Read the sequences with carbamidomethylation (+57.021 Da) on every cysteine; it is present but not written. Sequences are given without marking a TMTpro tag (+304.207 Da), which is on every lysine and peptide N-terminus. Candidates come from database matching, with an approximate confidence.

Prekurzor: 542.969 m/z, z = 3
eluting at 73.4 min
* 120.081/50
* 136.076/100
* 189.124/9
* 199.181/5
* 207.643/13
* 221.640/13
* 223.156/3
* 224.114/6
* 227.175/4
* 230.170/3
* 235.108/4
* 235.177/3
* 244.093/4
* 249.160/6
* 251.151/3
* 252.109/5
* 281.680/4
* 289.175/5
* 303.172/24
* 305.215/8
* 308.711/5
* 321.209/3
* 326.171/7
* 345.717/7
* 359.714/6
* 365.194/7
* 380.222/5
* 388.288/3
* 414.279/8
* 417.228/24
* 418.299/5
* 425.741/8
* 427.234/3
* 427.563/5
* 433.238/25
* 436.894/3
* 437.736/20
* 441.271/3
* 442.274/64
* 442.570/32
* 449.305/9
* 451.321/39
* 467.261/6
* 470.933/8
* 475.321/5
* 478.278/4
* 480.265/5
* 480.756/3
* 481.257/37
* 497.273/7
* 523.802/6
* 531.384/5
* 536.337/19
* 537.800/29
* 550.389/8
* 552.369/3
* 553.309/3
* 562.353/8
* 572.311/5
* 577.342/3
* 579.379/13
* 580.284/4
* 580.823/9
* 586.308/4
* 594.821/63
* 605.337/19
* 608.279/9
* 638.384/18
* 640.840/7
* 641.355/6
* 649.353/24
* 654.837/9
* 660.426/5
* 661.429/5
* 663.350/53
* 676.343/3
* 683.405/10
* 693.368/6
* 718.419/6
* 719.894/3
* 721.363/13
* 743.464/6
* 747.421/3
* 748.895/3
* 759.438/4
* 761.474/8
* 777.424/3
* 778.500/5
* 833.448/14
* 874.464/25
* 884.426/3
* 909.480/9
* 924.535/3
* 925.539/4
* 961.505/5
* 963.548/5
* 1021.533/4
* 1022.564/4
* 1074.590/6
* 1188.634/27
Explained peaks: 136.076: imm Y | 442.274: b(1) | 594.821: b(7) 2+ | 663.350: b(8) 2+ | 481.257: b(5) 2+ | 537.800: b(6) 2+ | 1188.634: b(7) | 303.172: b(2) 2+ | 417.228: b(4) 2+ | 605.337: b(2) | 833.448: b(4) | 221.640: b(1) 2+ | 189.124: y(2) | 654.837: b(8)-NH3 2+ | 909.480: y(8) | 414.279: a(1) | 305.215: tag ion | 365.194: internal-LNH | 1074.590: b(6) | 359.714: b(3) 2+ | 718.419: b(3) | 224.114: internal-NH-CO | 199.181: internal-IL-CO | 961.505: b(5) | 252.109: internal-NH | 586.308: b(7)-NH3 2+ | 227.175: internal-IL | 1022.564: y(9) | 478.278: internal-LNHI | 244.093: internal-DQ | 251.151: internal-HI | 577.342: a(2) | 553.309: y(5) | 223.156: internal-HI-CO | 777.424: y(7)-NH3 | 719.894: b(9) 2+
Match: HYLDQLNHILG
Reliability: confident
Modified residues: only the fixed ones; Molecular formula: C68[13C]7H116N18[15N]2O20; Intensity explained: 51%; Bond coverage: 9 of 10; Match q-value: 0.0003; Termini: one end was not made by the enzyme; Order taken from the database: L10-G11

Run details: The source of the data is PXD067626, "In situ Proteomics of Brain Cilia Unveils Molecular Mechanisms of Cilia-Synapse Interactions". The origin of the sample is Mus musculus. The sample: extract: streptavidin-enriched biotinylated proteins; fraction: fraction 7. Enzyme used for proteolysis: trypsin. For these spectra the fragmentation method was HCD.